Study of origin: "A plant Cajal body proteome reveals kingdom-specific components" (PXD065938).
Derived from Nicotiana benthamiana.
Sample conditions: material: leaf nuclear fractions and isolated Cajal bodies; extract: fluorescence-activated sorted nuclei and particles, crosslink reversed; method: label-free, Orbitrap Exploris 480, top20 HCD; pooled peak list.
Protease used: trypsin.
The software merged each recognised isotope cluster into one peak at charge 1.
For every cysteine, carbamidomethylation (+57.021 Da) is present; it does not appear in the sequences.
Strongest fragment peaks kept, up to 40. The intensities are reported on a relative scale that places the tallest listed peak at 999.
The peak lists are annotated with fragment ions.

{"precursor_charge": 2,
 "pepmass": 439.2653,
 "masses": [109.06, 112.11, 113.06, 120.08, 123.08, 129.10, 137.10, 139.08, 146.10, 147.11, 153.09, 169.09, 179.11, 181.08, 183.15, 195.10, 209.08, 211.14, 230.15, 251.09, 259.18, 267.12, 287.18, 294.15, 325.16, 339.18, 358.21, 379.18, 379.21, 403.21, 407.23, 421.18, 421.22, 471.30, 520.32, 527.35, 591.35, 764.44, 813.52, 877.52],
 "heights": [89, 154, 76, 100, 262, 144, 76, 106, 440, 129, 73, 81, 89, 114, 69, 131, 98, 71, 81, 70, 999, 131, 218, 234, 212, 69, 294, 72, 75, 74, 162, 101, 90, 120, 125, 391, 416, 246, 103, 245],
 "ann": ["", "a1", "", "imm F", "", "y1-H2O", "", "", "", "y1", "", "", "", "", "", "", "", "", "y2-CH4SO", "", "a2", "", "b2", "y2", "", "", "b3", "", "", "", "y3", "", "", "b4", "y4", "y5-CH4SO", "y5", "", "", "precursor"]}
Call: [+26.0157]-LFAILM[+15.9949]K
Confidence: 45%